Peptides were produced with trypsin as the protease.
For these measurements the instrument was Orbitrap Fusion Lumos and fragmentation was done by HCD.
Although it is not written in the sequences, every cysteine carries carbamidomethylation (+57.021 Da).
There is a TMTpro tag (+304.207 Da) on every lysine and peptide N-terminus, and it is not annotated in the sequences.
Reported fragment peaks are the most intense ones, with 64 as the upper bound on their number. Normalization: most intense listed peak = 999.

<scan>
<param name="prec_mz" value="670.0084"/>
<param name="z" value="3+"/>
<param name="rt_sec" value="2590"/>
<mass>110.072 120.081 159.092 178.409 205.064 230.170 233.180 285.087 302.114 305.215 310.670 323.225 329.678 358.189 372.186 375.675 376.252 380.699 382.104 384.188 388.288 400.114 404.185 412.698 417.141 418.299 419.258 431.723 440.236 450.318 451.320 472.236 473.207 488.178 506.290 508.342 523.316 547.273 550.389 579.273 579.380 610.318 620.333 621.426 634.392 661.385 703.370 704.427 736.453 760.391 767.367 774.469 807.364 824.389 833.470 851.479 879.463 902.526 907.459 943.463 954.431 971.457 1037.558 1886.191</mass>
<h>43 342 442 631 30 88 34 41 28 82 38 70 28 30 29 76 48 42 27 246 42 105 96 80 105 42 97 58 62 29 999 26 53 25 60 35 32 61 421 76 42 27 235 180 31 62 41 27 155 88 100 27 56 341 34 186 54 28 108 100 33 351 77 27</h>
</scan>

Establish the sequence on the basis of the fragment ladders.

Precursor (3+) at m/z 670.0084: neutral mass 2007.003 Da.

y series from the C-terminal end, starting value H2O + H+ (19.018):
y1 451.320: +432.302 = K(+304.21)
y2 550.389: +99.069 = V
y3 621.426: +71.037 = A
y4 736.453: +115.027 = D
y5 851.479: +115.026 = D
y6 1037.558: +186.079 = W
Gap from the last y ion to MH+: 970.45 = a stretch of undetermined residues

b series from the N-terminal end, starting value H+ (1.007):
b1 419.258: +418.251 = N with the terminal +304.21
b2 506.290: +87.032 = S
b3 620.333: +114.043 = N
b4 767.367: +147.034 = M(+15.99)
b5 824.389: +57.022 = G
b6 971.457: +147.068 = F

The spectrum is assigned to NSNM[Oxidation]GFWDDAVK, calculated mass 2007.002 Da.

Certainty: 99%
Fragment annotation: 451.320 -> y(1), 159.092 -> W immonium, 550.389 -> y(2), 971.457 -> b(6), 120.081 -> F immonium, 824.389 -> b(5), 620.333 -> b(3), 851.479 -> y(5), 621.426 -> y(3), 736.453 -> y(4), 907.459 -> b(6)-64, 417.141 -> WDD internal, 943.463 -> a(6), 767.367 -> b(4), 419.258 -> b(1), 760.391 -> b(5)-64, 305.215 -> whole tag, 1037.558 -> y(6), 506.290 -> b(2), 807.364 -> b(5)-17, 703.370 -> b(4)-64, 833.470 -> y(5)-18, 954.431 -> b(6)-17, 205.064 -> M[Oxidation]G internal, 302.114 -> WD internal, 488.178 -> WDDA internal